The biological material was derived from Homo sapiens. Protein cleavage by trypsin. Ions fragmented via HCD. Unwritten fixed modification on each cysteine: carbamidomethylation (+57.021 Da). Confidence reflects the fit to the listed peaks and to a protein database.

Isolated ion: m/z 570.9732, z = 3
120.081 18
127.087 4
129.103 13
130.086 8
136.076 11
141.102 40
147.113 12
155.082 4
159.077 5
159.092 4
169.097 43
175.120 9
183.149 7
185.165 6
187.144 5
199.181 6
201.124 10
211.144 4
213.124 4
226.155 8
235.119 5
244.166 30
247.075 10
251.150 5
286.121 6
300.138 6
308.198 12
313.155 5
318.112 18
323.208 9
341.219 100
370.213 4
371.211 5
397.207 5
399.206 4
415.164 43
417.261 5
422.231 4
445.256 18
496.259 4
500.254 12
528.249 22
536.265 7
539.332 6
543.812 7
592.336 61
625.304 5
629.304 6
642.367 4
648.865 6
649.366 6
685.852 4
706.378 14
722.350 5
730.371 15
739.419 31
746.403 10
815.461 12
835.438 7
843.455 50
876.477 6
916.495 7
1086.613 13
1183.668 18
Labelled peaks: 147.113 (y1); 244.166 (y2); 341.219 (y3); 642.367 (y6); 739.419 (y7); 370.213 (y7^2+); 876.477 (y8); 1086.613 (y10); 543.812 (y10^2+); 1183.668 (y11); 592.336 (y11^2+); 169.097 (b2); 300.138 (b3); 415.164 (b4); 528.249 (b5); 625.304 (b6); 722.350 (b7); 835.438 (b8); 629.304 (b12^2+); 685.852 (b13^2+); 129.103 (y1-H2O); 130.086 (y1-NH3); 226.155 (y2-H2O); 323.208 (y3-H2O); 141.102 (a2); 500.254 (a5); 127.087 (int PG-CO); 155.082 (int PG); 183.149 (int IP-CO); 211.144 (int IP); 235.119 (int HP); 247.075 (int MD); 251.150 (int IH); 286.121 (int PGM); 308.198 (int IPP); 318.112 (int AMD); 399.206 (int PGMI); 445.256 (int PPIH); 496.259 (int PGMIP)
Putative peptide: PAMDIPPIHPGMIPPK
Estimated confidence: very strong, 99%
Chemical formula: C79H127N19O19S2
Calculated monoisotopic mass: 1709.8997 Da
Error: -1.1 ppm
Explained intensity: 72%
Bonds covered: 13 of 15
Protein: Protein PRRC2C (PRRC2C, Q9Y520)
Protein positions: 753-768
Precursor neutral mass: 1709.898 Da